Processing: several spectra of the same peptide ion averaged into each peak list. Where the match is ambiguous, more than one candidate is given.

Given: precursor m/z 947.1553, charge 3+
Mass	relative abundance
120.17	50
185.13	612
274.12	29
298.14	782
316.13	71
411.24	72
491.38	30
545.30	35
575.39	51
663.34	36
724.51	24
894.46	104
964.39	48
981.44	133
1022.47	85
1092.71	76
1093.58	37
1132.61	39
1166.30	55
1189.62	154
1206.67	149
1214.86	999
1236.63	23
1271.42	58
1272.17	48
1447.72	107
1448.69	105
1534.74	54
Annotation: 575.39 y4, 1022.47 y9, 1236.63 y11, 1447.72 y13, 724.51 y13 2+, 1534.74 y14, 1214.86 y22 2+, 185.13 b2, 298.14 b3, 411.24 b4, 120.17 immonium F, 1448.69 y13 iso1
ID: LALIPFADLVN(+0.98)HSPNITSEGSSWEIK (0.70) or LALIPFADLVNHSPN(+0.98)ITSEGSSWEIK (0.20)
These differ only in where the modification sits.

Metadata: Origin (species): Zea mays. Fragmented by HCD. Expect fragment mass errors of up to 0.5 m/z.